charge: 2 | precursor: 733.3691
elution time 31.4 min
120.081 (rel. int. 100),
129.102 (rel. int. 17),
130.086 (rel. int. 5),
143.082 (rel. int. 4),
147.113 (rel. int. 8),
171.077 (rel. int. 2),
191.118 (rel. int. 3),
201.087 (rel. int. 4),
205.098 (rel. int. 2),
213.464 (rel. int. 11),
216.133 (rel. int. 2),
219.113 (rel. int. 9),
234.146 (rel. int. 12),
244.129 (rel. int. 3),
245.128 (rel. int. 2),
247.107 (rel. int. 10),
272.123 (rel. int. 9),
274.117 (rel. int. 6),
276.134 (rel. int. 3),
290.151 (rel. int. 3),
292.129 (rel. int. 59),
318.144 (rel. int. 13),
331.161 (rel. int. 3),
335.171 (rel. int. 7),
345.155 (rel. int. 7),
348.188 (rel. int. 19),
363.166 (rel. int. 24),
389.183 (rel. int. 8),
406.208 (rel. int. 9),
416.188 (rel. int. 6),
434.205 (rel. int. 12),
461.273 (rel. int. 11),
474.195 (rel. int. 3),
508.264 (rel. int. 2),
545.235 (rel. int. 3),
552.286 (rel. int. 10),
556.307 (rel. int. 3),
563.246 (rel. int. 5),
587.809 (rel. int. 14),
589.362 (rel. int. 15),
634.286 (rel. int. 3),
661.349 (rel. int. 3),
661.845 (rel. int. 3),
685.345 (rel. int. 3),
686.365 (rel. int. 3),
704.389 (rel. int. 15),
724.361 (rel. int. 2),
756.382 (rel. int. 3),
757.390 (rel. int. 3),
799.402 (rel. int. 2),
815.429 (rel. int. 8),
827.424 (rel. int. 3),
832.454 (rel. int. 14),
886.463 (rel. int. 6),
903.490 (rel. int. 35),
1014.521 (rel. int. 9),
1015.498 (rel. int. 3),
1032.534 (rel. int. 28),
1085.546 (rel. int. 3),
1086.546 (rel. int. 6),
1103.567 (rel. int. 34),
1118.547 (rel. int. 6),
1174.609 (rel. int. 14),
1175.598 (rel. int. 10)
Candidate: SGFAAEAQDKINSK (99%)
Modifications: none
Formula: C62H100N18O23
Theoretical neutral mass: 1464.7209 Da
Mass error: +1.9 ppm
Explained intensity: 88%
Bond coverage: 12 of 13
Organism: Dreissena polymorpha
Explained peaks: 147.113 y1 | 234.146 y2 | 348.188 y3 | 461.273 y4 | 589.362 y5 | 704.389 y6 | 832.454 y7 | 903.490 y8 | 1032.534 y9 | 1103.567 y10 | 552.286 y10²⁺ | 1174.609 y11 | 587.809 y11²⁺ | 661.349 y12²⁺ | 292.129 b3 | 363.166 b4 | 434.205 b5 | 563.246 b6 | 634.286 b7 | 1118.547 b11 | 129.102 y1-H2O | 130.086 y1-NH3 | 216.133 y2-H2O | 331.161 y3-NH3 | 815.429 y7-NH3 | 886.463 y8-NH3 | 1014.521 y9-H2O | 1015.498 y9-NH3 | 508.264 y9-NH3²⁺ | 1085.546 y10-H2O | 1086.546 y10-NH3 | 274.117 b3-H2O | 345.155 b4-H2O | 416.188 b5-H2O | 545.235 b6-H2O | 335.171 a4 | 406.208 a5 | 724.361 precursor-H2O²⁺ | 143.082 internal-AA | 191.118 internal-FA-CO | 201.087 internal-AE | 205.098 internal-GF | 219.113 internal-FA | 244.129 internal-DK | 272.123 internal-AAE | 276.134 internal-GFA | 290.151 internal-FAA | 120.081 imm F | 661.845 y12²⁺ iso1

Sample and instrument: The biological source of the sample is Dreissena polymorpha. The proteins were cleaved with trypsin. Acquisition instrument: Q Exactive.